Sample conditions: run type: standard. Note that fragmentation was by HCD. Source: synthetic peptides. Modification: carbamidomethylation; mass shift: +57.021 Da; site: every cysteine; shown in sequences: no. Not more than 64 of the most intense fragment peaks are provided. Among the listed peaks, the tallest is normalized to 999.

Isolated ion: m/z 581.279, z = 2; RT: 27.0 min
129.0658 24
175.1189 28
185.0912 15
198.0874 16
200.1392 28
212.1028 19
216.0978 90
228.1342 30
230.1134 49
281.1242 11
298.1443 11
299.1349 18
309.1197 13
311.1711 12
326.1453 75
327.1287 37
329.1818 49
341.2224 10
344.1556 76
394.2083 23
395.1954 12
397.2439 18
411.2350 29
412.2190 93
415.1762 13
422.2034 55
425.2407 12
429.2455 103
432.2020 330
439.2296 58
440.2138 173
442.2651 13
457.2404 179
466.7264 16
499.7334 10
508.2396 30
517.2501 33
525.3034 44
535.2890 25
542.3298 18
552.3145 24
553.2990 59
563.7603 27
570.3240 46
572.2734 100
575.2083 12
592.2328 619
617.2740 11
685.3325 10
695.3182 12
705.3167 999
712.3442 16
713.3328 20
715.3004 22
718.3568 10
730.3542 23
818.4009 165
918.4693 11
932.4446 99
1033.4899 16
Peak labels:
175.12,y1
432.20,y3
592.23,y4
705.32,y5
818.40,y6
932.44,y7
466.73,y7++
1033.49,y8
517.25,y8++
129.07,b2
230.11,b3
344.16,b4
457.24,b5
570.32,b6
730.35,b7
415.18,y3-NH3
575.21,y4-NH3
508.24,y8-H2O++
212.10,b3-H2O
326.15,b4-H2O
327.13,b4-NH3
439.23,b5-H2O
440.21,b5-NH3
552.31,b6-H2O
553.30,b6-NH3
712.34,b7-H2O
713.33,b7-NH3
429.25,a5
542.33,a6
572.27,parent-H2O++
198.09,internal TN-H2O
200.14,internal NI-CO
216.10,internal TN
228.13,internal NI
311.17,internal TNI-H2O
329.18,internal TNI
442.27,internal TNII
Interpretation: GATNIICPCR 99%
Theoretical neutral mass: 1160.5430 Da
Explained intensity: 88%
Cleavages seen: 7 of 9
Observed mass: 1160.543 Da